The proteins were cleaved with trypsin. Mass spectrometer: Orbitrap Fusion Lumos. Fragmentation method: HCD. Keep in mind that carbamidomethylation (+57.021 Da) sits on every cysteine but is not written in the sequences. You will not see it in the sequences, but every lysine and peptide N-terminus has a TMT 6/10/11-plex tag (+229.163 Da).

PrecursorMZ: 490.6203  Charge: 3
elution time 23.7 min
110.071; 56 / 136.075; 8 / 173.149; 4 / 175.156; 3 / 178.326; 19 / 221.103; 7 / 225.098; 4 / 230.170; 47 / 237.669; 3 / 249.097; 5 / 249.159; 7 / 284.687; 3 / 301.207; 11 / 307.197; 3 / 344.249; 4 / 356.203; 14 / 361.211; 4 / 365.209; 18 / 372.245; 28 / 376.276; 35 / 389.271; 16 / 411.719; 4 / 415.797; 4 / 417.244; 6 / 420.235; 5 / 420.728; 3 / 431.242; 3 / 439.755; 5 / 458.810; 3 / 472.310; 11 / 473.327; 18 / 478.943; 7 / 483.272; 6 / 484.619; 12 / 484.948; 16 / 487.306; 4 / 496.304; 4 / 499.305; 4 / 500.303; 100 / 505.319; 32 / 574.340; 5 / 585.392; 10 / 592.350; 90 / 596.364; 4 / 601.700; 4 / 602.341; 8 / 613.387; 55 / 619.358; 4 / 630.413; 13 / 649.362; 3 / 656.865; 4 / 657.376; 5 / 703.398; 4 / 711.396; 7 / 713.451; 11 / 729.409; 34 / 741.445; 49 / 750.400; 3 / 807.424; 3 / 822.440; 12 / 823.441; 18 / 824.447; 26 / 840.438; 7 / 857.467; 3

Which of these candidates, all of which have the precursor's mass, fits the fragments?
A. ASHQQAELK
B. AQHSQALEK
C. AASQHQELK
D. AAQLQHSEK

Candidate D, AAQLQHSEK. The number of matched b and y ions is 2 for A, 4 for B, 3 for C and 13 for D.

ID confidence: 0.99
Identified fragments:
- 376.28: y1
- 505.32: y2
- 592.35: y3
- 729.41: y4
- 365.21: y4^2
- 857.47: y5
- 301.21: b1
- 372.25: b2
- 500.30: b3
- 613.39: b4
- 741.45: b5
- 439.76: b6^2
- 483.27: b7^2
- 487.31: y2-18
- 574.34: y3-18
- 711.40: y4-18
- 356.20: y4-18^2
- 840.44: y5-17
- 420.24: y5-18^2
- 420.73: y5-17^2
- 596.36: b4-17
- 431.24: b6-17^2
- 344.25: a2
- 472.31: a3
- 585.39: a4
- 713.45: a5
- 484.62: p-18^3
- 484.95: p-17^3
- 225.10: int HS
- 110.07: immonium H
- 230.17: intact tag